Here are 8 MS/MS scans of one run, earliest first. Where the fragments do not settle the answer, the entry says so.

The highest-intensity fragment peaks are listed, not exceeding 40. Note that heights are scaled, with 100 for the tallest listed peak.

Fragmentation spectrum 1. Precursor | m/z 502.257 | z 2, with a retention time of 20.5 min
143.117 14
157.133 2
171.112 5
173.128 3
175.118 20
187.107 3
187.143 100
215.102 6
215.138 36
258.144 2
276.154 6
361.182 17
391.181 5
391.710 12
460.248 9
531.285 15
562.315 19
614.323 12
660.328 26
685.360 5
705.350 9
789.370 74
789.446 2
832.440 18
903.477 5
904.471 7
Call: TLEEAVGER [0.98]
Labelled peaks: 175.12 is y1; 361.18 is y3; 460.25 is y4; 531.29 is y5; 660.33 is y6; 789.37 is y7; 215.14 is b2; 187.14 is a2; 143.12 is internal AV-CO; 171.11 is internal AV

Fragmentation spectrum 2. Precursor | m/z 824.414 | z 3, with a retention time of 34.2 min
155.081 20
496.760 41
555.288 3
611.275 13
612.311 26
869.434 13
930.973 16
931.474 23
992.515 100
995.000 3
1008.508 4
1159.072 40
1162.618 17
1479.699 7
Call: none found

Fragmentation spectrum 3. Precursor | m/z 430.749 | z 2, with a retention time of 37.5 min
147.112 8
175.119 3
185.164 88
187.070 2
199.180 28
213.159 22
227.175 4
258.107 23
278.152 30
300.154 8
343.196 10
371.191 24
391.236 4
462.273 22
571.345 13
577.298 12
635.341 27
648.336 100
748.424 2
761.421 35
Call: VLADALMK [0.99]
Labelled peaks: 147.11 is y1; 278.15 is y2; 391.24 is y3; 462.27 is y4; 577.30 is y5; 648.34 is y6; 761.42 is y7; 213.16 is b2; 185.16 is a2; 187.07 is internal AD; 258.11 is internal ADA; 300.15 is internal LAD; 371.19 is internal LADA

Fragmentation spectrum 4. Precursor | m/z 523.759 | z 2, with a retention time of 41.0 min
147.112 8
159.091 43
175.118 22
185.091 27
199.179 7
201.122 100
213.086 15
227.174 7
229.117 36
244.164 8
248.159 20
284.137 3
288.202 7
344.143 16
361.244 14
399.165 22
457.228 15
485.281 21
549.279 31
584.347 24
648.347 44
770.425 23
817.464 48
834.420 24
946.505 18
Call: DPWVNM[Oxidation]LR [0.99]
Labelled peaks: 175.12 is y1; 288.20 is y2; 549.28 is y4; 648.35 is y5; 834.42 is y6; 213.09 is b2; 399.17 is b3; 485.28 is y4-CH4SO; 584.35 is y5-CH4SO; 770.43 is y6-CH4SO; 185.09 is a2; 159.09 is immonium W

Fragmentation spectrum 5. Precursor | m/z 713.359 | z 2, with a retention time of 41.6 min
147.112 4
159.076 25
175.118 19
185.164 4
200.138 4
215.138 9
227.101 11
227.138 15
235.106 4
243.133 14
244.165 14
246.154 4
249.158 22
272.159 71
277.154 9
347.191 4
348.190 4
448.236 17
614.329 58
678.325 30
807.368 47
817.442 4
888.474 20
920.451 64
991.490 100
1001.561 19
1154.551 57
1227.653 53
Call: SALYALETETAEK [0.99]
Labelled peaks: 147.11 is y1; 347.19 is y3; 448.24 is y4; 678.33 is y6; 807.37 is y7; 920.45 is y8; 991.49 is y9; 1154.55 is y10; 159.08 is b2; 272.16 is b3; 244.17 is a3; 215.14 is internal LE-CO; 235.11 is internal YA; 243.13 is internal LE; 249.16 is internal LY-CO; 277.15 is internal LY; 348.19 is internal ALY

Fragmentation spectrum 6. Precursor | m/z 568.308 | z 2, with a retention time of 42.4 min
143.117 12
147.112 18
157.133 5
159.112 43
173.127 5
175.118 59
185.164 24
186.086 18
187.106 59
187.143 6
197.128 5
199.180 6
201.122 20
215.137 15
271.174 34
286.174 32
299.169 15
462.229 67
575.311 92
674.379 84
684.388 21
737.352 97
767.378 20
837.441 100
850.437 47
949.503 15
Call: AGGLYVLGTER [0.95]
Labelled peaks: 175.12 is y1; 575.31 is y5; 837.44 is y7; 186.09 is b3; 299.17 is b4; 462.23 is b5; 674.38 is b7; 271.17 is a4

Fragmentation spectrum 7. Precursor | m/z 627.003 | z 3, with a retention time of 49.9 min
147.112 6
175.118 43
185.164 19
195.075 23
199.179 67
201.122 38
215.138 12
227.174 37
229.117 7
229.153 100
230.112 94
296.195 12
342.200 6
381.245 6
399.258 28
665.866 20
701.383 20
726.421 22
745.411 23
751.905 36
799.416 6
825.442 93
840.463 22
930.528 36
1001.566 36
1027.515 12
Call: TQFTATDLAGKDLTQLR [0.99]
Labelled peaks: 175.12 is y1; 745.41 is y6; 930.53 is y8; 1001.57 is y9; 665.87 is y12(2+); 701.38 is y13(2+); 751.91 is y14(2+); 825.44 is y15(2+); 230.11 is b2; 201.12 is internal DL-CO; 215.14 is internal LT; 229.12 is internal DL

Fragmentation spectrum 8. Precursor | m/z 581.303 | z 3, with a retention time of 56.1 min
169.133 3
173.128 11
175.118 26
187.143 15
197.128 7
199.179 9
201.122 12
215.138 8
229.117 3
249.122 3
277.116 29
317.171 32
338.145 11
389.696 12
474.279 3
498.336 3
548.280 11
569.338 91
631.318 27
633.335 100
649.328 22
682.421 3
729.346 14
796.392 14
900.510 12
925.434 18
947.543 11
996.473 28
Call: HAEPLTFEAIPLM[Oxidation]TR [0.98]
Labelled peaks: 175.12 is y1; 633.34 is y5; 317.17 is y5(2+); 338.15 is b3; 548.28 is b5; 649.33 is b6; 796.39 is b7; 925.43 is b8; 996.47 is b9; 569.34 is y5-CH4SO; 682.42 is y6-CH4SO; 631.32 is b6-H2O; 389.70 is b7-H2O(2+); 187.14 is internal LT-CO; 197.13 is internal LT-H2O; 215.14 is internal LT; 249.12 is internal TF; 277.12 is internal FE

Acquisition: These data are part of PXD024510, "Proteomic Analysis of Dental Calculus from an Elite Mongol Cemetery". Shotgun palaeoproteomics of ancient human dental calculus from Mongol-era elite individuals in permafrost burials was used to detect dietary proteins, especially milk proteins from yak, horse, cattle and sheep/goat. Calculus from 11 adult individuals was analysed, one run per individual, with no experimental groups. Conditions of this sample: organism: Homo sapiens; material: dental calculus (archaeological); extract: SP3 protein extraction, trypsin digest. Protein digestion was performed with trypsin.